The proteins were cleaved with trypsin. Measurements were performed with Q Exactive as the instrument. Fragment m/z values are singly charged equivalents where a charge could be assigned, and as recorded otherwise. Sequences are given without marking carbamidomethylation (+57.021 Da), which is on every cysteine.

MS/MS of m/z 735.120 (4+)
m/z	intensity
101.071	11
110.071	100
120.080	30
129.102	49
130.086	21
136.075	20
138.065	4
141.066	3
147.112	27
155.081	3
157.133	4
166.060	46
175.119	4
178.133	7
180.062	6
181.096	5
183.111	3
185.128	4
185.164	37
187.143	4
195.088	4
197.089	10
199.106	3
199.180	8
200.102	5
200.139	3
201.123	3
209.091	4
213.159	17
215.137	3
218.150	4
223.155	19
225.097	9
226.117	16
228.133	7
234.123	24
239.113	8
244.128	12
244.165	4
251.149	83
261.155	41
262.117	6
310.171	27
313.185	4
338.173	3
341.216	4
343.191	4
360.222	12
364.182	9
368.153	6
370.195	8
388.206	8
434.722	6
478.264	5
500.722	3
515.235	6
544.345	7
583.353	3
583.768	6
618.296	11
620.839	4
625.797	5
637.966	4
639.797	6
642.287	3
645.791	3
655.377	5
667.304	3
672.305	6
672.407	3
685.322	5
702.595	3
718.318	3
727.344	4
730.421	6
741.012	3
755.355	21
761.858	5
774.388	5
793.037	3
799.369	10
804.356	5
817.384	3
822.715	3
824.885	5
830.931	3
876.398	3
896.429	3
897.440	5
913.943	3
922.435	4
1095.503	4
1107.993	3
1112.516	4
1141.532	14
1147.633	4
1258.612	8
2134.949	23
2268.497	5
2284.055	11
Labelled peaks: 147.11 y1 +K, 261.16 y2 +N, 360.22 y3 +V, 544.35 y5 +AL, 672.41 y6 +Q, 1147.63 y10, 251.15 b2 +IH, 388.21 b3 +H, 618.30 b5 +TE, 755.36 b6 +H, 434.72 b7++ +L, 1141.53 b10 +ADS, 639.80 b11++ +H, 761.86 b13++ +LM, 129.10 y1-H2O, 130.09 y1-NH3, 244.13 y2-NH3, 343.19 y3-NH3, 655.38 y6-NH3, 370.20 b3-H2O, 2134.95 b18-H2O, 223.16 a2, 157.13 internal LA-CO, 185.13 internal LA, 185.16 internal LV-CO, 187.14 internal TI-CO, 200.10 internal QA, 213.16 internal LV, 215.14 internal TI, 225.10 internal SH, 234.12 internal FN-CO, 239.11 internal HT, 262.12 internal FN, 313.19 internal IQA, 368.15 internal HTE, 101.07 immonium Q, 110.07 immonium H, 120.08 immonium F
Proposed sequence: IHHTEHLADSHLMMHFNTIQALVNK
Confidence: confident
Alternative assignments: -
PTMs: none
Elemental formula: C129H201N39O36S2
Explained intensity: 64%
Backbone bonds with an ion: 14 of 24
Neutral mass: 2936.451 Da
Order not shown by the fragments: I1-H2, T4-E5, A8-S10, L12-M13, M14-H15, F16-I19, A21-L22